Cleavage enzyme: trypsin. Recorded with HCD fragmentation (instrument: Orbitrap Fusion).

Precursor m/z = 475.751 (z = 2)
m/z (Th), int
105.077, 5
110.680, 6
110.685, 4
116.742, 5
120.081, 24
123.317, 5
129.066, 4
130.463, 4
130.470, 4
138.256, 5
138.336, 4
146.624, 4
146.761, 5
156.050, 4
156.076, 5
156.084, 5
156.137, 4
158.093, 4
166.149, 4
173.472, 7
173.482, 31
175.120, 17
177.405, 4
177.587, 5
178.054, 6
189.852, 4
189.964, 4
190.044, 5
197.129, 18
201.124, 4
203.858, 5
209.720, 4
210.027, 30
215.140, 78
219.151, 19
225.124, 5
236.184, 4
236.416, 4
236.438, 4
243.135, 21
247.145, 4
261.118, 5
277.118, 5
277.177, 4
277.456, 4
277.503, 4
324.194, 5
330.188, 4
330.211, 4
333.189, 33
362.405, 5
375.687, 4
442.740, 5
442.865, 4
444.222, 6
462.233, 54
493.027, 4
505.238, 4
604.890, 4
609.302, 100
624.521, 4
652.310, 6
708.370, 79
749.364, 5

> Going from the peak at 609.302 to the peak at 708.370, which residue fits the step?
Subtraction gives 99.068, which matches the residue mass of valine (V) (99.068).

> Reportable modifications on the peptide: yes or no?
Modifications to report: none.

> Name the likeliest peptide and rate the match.
  EIVFETGR [very high, 98%]

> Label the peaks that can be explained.
120.08: immonium F; 158.09: y1-NH3; 175.12: y1; 215.14: a2; 219.15: internal VF-CO; 225.12: b2-H2O; 243.14: b2; 247.15: internal VF; 277.12: internal FE; 324.19: b3-H2O; 333.19: y3; 444.22: y4-H2O; 462.23: y4; 609.30: y5; 708.37: y6

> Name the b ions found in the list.
b2.

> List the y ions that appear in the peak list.
y1, y3, y4, y5 and y6.